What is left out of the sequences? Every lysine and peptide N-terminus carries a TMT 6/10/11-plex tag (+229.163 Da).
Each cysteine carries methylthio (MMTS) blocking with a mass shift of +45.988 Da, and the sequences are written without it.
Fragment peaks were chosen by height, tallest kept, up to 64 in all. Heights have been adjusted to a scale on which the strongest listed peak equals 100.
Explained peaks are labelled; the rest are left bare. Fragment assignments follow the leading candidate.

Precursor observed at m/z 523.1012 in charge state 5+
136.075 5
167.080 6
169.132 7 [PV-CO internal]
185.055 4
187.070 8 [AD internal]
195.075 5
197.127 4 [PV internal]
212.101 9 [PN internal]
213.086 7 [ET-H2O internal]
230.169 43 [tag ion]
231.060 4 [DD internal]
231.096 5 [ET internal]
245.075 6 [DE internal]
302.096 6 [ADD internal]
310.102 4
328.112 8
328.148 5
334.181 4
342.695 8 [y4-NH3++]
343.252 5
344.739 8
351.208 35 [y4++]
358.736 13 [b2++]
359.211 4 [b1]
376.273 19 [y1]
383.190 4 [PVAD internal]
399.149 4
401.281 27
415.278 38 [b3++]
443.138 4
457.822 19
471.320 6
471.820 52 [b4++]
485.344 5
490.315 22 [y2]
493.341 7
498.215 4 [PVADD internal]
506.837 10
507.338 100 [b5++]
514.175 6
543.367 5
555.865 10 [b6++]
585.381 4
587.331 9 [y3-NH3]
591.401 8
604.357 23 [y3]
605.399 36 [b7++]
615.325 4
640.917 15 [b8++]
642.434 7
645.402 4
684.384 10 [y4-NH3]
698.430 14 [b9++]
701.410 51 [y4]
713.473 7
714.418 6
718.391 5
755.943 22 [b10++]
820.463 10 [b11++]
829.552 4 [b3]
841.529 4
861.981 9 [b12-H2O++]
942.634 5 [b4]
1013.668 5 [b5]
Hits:
1) EKLIAPVADDETAVPNNK | 99%
Theoretical neutral mass: 2610.4837 Da
Explained intensity: 76%
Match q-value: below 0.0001
Source protein: L-lactate dehydrogenase B chain (Ldhb, P42123)
Taxon: Rattus norvegicus
Observed mass: 2610.470 Da

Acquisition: Organisms in this study: Mus musculus and Rattus norvegicus. The proteins underwent trypsin digestion. These spectra were measured on Q Exactive HF.